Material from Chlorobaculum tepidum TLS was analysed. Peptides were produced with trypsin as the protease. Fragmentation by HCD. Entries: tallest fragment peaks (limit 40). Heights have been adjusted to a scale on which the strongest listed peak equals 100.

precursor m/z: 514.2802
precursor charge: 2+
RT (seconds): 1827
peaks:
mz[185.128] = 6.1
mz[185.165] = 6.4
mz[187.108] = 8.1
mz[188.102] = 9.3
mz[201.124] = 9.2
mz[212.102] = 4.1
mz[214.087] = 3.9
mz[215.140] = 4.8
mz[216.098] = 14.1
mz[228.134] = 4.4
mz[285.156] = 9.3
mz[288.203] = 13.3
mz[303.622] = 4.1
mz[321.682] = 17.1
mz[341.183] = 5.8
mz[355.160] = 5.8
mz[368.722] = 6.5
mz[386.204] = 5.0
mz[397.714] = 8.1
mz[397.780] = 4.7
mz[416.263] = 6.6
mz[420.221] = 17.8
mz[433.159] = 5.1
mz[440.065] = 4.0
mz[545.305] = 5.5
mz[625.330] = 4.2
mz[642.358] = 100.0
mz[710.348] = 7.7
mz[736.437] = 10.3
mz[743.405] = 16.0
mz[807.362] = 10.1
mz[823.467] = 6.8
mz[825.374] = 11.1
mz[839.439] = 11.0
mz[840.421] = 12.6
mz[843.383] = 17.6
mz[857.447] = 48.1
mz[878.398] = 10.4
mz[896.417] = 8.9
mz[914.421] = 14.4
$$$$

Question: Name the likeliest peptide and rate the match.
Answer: GINTPEQLR, very high

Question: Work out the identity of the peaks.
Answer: int. NT-CO = 188.102 | int. NT = 216.098 | int. IN = 228.134 | b(3) = 285.156 | y(2) = 288.203 | y(5)++ = 321.682 | int. PEQ = 355.160 | b(4) = 386.204 | y(3) = 416.263 | y(7)-H2O++ = 420.221 | y(4) = 545.305 | y(5)-NH3 = 625.330 | y(5) = 642.358 | y(6) = 743.405 | y(7)-H2O = 839.439 | y(7)-NH3 = 840.421 | y(7) = 857.447

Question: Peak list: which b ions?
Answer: b3 and b4.

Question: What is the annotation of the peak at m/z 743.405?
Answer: Peak m/z 743.405 -> y(6): the last 6 residues (TPEQLR), charge 1+.

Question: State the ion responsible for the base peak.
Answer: At m/z 642.358 the ion is y(5), which denotes the last 5 residues (PEQLR), charge 1+.

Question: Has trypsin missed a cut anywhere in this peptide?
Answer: None were missed.